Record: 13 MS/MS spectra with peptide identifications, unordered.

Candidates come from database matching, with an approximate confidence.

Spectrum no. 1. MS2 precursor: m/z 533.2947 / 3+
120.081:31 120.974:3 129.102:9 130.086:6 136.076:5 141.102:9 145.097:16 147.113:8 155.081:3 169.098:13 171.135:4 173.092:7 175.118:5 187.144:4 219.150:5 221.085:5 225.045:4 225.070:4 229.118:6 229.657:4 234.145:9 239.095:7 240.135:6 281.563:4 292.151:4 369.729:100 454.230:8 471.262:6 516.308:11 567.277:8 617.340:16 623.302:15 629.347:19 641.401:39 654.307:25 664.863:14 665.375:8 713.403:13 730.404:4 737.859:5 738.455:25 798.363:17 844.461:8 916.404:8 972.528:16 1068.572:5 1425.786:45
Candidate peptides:
* ATPAATLQNLHFVSK - secure
Modified residues: none; Measured neutral mass: 1596.862 Da
What each peak is: y13 at 1425.786; imm F at 120.081; y11^2+ at 629.347; y8 at 972.528; y5 at 617.340; a2 at 145.097; y12^2+ at 664.863; y13^2+ at 713.403; y1-18 at 129.102; y2 at 234.145; y7 at 844.461; y1 at 147.113; b2 at 173.092; internal PAA at 240.135; y1-17 at 130.086; y9-17 at 1068.572; b2-18 at 155.081

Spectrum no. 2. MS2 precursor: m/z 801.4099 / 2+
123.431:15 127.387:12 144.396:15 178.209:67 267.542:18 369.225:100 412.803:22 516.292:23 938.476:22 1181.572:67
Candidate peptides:
* (pyro)-QPIVQDFQFFPPR - probable
Modified residues: cyclisation to pyroglutamate on the N-terminus; Measured neutral mass: 1600.805 Da
What each peak is: y3 at 369.225; y9 at 1181.572; y4 at 516.292; y7 at 938.476

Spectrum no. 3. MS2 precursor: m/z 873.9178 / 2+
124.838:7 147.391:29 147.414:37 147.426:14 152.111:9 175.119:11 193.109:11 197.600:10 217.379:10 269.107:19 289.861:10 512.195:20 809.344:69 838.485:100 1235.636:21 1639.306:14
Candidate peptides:
* HMQDPNADPGLPEGLR - probable
Modified residues: none; Measured neutral mass: 1745.821 Da
What each peak is: y8 at 838.485; y12 at 1235.636; b4 at 512.195; b2 at 269.107; y1 at 175.119

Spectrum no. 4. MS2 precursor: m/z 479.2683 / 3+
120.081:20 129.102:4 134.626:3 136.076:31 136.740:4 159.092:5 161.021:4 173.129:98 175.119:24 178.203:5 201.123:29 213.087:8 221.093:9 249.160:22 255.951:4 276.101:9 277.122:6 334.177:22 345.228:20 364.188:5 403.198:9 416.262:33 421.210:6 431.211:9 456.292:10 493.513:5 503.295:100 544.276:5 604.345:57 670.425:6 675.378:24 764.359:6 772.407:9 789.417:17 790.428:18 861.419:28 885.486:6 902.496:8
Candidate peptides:
* TVYGLLNATSAAVR - secure
Modified residues: none; Measured neutral mass: 1434.783 Da
What each peak is: y5 at 503.295; a2 at 173.129; y6 at 604.345; y4 at 416.262; imm Y at 136.076; b2 at 201.123; y7 at 675.378; y1 at 175.119; internal YGL at 334.177; y3 at 345.228; y8 at 789.417; b4-18 at 403.198; internal YG at 221.093; y9 at 902.496; y9-17 at 885.486; b4 at 421.210; b3 at 364.188

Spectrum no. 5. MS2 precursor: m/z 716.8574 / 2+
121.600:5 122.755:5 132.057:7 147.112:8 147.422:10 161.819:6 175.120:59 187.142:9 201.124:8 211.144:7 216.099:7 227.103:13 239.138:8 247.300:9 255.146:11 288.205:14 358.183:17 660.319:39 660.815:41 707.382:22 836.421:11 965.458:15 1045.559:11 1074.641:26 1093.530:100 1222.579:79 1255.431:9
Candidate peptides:
* LPEGAEENSFAIR - secure
Modified residues: none; Measured neutral mass: 1431.700 Da
What each peak is: y10 at 1093.530; y11 at 1222.579; y1 at 175.120; y12^2+ isotope at 660.815; y12^2+ at 660.319; y6 at 707.382; y8 at 965.458; y2 at 288.205; internal PE at 227.103; y7 at 836.421; b2 at 211.144

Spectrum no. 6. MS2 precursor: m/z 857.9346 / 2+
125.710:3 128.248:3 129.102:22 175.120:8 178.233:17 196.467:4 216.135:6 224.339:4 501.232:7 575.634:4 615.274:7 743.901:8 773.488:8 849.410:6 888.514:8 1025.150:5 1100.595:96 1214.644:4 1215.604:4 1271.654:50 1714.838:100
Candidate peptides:
* (ac)-ADSKGNPDDLSTAILR - probable
Modified residues: acetylation on the N-terminus; Measured neutral mass: 1713.855 Da
What each peak is: y10 at 1100.595; y12 at 1271.654; y14^2+ at 743.901; y8 at 888.514; y1 at 175.120; y7 at 773.488; b6 at 615.274; b5 at 501.232; internal SK at 216.135; y11 at 1214.644

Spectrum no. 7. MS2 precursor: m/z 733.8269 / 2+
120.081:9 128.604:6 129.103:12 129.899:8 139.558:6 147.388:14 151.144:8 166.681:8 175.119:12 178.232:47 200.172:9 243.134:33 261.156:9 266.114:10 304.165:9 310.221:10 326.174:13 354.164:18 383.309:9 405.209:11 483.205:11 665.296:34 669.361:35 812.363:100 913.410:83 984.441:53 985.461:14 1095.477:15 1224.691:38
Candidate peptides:
* (pyro)-QELEATFMETER - secure
Modified residues: cyclisation to pyroglutamate on the N-terminus; Measured neutral mass: 1465.639 Da
What each peak is: y6 at 812.363; y7 at 913.410; y8 at 984.441; y5 at 665.296; internal EL at 243.134; b3 at 354.164; y9-18 at 1095.477; a3 at 326.174; y1 at 175.119; y3 at 405.209; b4 at 483.205; y2 at 304.165; imm F at 120.081

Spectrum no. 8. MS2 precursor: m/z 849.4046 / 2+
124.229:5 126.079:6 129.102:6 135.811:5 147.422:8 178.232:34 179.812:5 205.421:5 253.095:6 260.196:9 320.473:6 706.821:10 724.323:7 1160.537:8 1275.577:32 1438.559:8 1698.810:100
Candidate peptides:
* LTAHDGEYFSTSEIK - probable
Modified residues: none; Measured neutral mass: 1696.795 Da
What each peak is: y11 at 1275.577; y12^2+ at 706.821; y2 at 260.196; y10 at 1160.537; b7 at 724.323; y1-18 at 129.102

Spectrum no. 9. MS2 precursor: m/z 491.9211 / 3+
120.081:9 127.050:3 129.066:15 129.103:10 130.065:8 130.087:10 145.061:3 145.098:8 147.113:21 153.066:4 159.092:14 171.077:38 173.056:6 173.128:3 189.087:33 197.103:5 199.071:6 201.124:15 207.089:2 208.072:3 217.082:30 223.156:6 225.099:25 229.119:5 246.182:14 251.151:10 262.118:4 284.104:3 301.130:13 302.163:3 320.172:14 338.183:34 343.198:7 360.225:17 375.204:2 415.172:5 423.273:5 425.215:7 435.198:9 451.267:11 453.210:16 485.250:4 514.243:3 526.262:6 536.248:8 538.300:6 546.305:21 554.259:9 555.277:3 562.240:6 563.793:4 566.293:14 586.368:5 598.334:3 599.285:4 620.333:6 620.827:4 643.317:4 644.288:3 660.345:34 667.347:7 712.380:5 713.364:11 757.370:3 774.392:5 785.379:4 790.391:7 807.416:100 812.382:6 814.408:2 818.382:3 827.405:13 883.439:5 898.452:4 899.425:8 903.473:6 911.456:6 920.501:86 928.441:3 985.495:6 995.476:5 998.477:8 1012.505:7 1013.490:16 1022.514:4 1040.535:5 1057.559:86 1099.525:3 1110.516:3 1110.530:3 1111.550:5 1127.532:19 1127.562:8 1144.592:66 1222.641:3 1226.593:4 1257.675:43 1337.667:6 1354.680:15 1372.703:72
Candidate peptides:
* TDLSHLFNWNVK - secure
Modified residues: none; Measured neutral mass: 1472.741 Da
What each peak is: y6 at 807.416; y8 at 1057.559; y7 at 920.501; y11 at 1372.703; y9 at 1144.592; y10 at 1257.675; y5 at 660.345; internal LSH at 338.183; a2 at 189.087; b2 at 217.082; internal SH at 225.099; y4 at 546.305; y1 at 147.113; y3 at 360.225; internal DLSH at 453.210; internal LS at 201.124; y11-18 at 1354.680; y2 at 246.182; internal LSH-18 at 320.172; imm W at 159.092; internal NW at 301.130; internal LSHL at 451.267; internal HL at 251.151; y1-17 at 130.087; y1-18 at 129.103; imm F at 120.081; b5 at 554.259; y9-17 at 1127.562; b5-18 at 536.248; y6-17 at 790.391; b6 at 667.347; y3-17 at 343.198; y10-18^2+ at 620.333; y7-17 at 903.473; a5 at 526.262; internal FNWN at 562.240; internal HL-28 at 223.156; b2-18 at 199.071; internal NWN at 415.172; internal SH-28 at 197.103; y8-17 at 1040.535; internal DL at 229.119; internal SHLF at 485.250; y9-18^2+ at 563.793; internal FN at 262.118; y5-17 at 643.317; y10-17^2+ at 620.827; internal NWNV at 514.243; internal LS-28 at 173.128; b7 at 814.408; internal SH-18 at 207.089; internal LFN at 375.204

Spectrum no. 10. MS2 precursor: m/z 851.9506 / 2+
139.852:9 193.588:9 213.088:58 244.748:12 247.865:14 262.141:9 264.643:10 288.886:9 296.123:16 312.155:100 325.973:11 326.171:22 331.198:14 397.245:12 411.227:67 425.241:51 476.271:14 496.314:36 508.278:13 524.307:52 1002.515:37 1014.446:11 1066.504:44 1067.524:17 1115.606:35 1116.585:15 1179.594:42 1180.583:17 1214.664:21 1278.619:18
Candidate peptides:
* IPDVVIGADTM(ox)VTLDK - probable
Modified residues: oxidation on M11; Measured neutral mass: 1701.887 Da
What each peak is: internal PDV at 312.155; internal PDVV at 411.227; b5 at 524.307; b4 at 425.241; y10 at 1066.504; y11 at 1179.594; y10-64 at 1002.515; a5 at 496.314; b3 at 326.171; y12-64 at 1214.664; y4 at 476.271; a4 at 397.245; y2 at 262.141

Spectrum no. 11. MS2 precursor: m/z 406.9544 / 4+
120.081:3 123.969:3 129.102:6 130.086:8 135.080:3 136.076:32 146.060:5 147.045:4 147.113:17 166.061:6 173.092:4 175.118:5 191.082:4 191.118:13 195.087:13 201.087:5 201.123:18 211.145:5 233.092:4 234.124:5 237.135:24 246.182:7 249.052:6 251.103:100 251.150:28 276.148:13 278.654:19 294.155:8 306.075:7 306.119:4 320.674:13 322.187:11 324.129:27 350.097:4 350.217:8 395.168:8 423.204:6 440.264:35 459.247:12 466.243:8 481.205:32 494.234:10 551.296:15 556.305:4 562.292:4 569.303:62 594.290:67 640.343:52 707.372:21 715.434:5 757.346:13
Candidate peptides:
* DYIHVEDLAEGHVK - probable
Modified residues: none; Measured neutral mass: 1623.788 Da
What each peak is: a2 at 251.103; y5 at 569.303; y6 at 640.343; y4 at 440.264; internal HVED at 481.205; imm Y at 136.076; internal IH at 251.150; internal EGH at 324.129; internal HV at 237.135; y1 at 147.113; y5-18 at 551.296; internal GH at 195.087; y6^2+ at 320.674; y5-18^2+ at 276.148; b6 at 757.346; y1-17 at 130.086; internal AEGH at 395.168; internal GHV at 294.155; internal IHV at 350.217; y2 at 246.182; y1-18 at 129.102; internal AE at 201.087; internal EGH-18 at 306.119; internal AE-28 at 173.092

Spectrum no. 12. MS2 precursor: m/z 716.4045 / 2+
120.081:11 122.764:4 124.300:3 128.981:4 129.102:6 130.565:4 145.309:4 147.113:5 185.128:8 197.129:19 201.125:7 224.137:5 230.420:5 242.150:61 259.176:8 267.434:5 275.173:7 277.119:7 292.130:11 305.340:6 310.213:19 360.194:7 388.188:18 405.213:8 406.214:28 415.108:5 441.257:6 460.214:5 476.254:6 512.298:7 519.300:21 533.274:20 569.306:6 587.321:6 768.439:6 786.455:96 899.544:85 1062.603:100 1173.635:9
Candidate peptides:
* GALQYLAPVLMQK - secure
Modified residues: none; Measured neutral mass: 1430.794 Da
What each peak is: y9 at 1062.603; y7 at 786.455; y8 at 899.544; b3 at 242.150; y3 at 406.214; y4 at 519.300; b5 at 533.274; internal PVL at 310.213; internal PV at 197.129; internal QY at 292.130; y10-17 at 1173.635; internal AL at 185.128; internal LQY at 405.213; y2 at 275.173; internal PVLM at 441.257; y1-18 at 129.102; internal ALQY at 476.254; y10-17^2+ at 587.321; b3-18 at 224.137; y1 at 147.113

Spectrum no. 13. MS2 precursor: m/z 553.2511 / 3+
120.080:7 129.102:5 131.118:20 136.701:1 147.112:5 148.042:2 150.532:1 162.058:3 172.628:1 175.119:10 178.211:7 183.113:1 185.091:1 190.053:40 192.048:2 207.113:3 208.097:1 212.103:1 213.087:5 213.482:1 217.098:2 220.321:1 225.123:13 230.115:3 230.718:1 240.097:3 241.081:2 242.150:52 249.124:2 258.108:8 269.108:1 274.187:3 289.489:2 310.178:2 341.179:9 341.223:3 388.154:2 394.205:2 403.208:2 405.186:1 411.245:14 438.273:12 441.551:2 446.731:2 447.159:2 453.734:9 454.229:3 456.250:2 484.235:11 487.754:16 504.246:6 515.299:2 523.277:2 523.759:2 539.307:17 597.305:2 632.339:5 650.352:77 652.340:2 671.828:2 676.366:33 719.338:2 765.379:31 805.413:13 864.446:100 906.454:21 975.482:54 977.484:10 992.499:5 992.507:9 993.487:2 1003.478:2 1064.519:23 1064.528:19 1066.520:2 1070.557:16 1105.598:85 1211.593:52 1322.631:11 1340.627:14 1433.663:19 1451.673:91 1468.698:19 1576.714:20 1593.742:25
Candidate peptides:
* (ac)-M(ox)QEFSATEHQHVR - secure
Modified residues: acetylation on the N-terminus and oxidation on M1; Measured neutral mass: 1656.731 Da
What each peak is: y12-17 at 1451.673; y10 at 1211.593; b1 at 190.053; y5 at 676.366; y9 at 1064.519; y7 at 906.454; y12 at 1468.698; y4 at 539.307; y11 at 1340.627; y3 at 411.245; y6 at 805.413; y11-18 at 1322.631; y1 at 175.119; y8 at 977.484; y7^2+ at 453.734; imm F at 120.080; a1 at 162.058; y2 at 274.187; y10-18^2+ at 597.305; y9-18^2+ at 523.759; y6^2+ at 403.208; b3 at 447.159; y6-18^2+ at 394.205

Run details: Species listed for the study: Spodoptera frugiperda and Trichoplusia ni. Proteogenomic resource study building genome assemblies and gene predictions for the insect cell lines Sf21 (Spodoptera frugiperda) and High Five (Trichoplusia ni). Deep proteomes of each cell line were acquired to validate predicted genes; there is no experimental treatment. The proteins were cleaved with trypsin. Charge deconvolution was applied to those fragments whose charge was readable.